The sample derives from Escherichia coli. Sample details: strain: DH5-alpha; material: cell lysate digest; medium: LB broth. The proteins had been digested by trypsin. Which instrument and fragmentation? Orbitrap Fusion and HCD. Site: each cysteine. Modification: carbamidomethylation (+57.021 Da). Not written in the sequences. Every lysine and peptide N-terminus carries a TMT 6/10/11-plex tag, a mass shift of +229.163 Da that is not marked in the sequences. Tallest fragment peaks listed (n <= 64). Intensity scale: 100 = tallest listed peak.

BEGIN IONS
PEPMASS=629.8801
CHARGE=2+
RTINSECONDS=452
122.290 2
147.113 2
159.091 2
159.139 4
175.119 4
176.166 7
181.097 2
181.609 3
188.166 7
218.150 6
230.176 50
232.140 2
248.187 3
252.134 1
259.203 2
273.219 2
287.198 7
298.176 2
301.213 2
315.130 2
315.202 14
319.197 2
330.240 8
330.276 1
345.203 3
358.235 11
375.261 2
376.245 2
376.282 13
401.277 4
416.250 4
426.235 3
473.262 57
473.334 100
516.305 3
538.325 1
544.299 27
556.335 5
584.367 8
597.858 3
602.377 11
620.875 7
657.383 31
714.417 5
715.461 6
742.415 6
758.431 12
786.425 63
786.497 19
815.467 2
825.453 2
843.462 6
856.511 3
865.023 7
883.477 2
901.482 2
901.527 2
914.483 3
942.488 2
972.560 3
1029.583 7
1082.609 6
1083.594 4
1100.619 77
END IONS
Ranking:
#1 GADALEPK	99%
Molecular formula: C50[13C]8H97N11[15N]2O17
Calculated mass: 1257.7334 Da
Mass error: +9.7 ppm
Backbone bonds with an ion: 7 of 7
Source protein: Energy-dependent translational throttle protein EttA (ettA, P0A9W4)
Position in protein: 539-546
Protein's organism: Escherichia coli
Peptide ends: one end was not made by the enzyme
Peak annotations: a1 259.203 | b1 287.198 | a2 330.240 | b2 358.235 | y1 376.282 | b3 473.262 | y2 473.334 | a4 516.305 | b4 544.299 | y3-H2O 584.367 | y3 602.377 | prec-H2O++ 620.875 | b5 657.383 | y4 715.461 | a6 758.431 | b6 786.425 | y5 786.497 | b7 883.477 | y6 901.527 | y7 972.560